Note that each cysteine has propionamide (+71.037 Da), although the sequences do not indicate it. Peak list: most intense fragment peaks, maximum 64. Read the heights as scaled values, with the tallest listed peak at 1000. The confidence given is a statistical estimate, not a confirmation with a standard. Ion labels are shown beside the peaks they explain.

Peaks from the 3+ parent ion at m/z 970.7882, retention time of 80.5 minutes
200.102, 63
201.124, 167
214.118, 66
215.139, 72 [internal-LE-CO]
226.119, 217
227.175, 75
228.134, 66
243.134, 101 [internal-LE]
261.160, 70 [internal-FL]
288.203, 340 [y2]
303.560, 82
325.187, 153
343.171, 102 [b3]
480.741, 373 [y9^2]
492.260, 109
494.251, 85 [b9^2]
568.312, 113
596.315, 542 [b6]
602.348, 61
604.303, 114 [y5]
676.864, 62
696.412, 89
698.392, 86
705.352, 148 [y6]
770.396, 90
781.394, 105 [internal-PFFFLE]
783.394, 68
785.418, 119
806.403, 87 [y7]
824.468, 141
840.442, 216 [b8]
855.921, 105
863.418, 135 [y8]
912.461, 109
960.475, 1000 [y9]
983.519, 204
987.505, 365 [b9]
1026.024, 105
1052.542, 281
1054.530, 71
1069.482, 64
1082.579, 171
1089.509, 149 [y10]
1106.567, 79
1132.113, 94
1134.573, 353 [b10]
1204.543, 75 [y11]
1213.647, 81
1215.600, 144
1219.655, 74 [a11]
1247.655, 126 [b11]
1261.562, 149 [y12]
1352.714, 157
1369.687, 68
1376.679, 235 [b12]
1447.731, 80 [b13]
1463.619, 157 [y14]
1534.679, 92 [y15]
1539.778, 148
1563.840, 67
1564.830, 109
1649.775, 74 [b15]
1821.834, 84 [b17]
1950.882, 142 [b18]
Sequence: (+27.99)-GTRPGVPFFFLEASDGDEPGTTNSDLR
Reliability: 80%
Not ruled out: something unlisted (20%)

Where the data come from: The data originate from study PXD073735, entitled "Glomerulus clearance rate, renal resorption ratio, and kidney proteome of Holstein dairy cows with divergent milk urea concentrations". Taxon: Bos taurus. Experimental condition: strain: German Holstein; material: kidney cortex and medulla; medium: total mixed ration, 15% crude protein. The enzyme used for digestion was trypsin. Measurements were performed with Q Exactive HF as the instrument.